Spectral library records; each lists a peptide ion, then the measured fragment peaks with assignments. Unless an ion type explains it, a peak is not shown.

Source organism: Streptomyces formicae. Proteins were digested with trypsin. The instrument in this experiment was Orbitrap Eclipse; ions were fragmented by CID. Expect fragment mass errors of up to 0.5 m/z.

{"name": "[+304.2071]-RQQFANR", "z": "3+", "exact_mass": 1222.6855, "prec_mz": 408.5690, "masses": [175.1, 360.2, 402.8, 432.7, 468.3, 507.3, 525.3], "heights": [189, 345, 999, 148, 244, 263, 740], "annotation": ["y1", "y3", "p-H2O+++", "b4++", "b5++", "y4", "b6++"]}
P(correct): 99%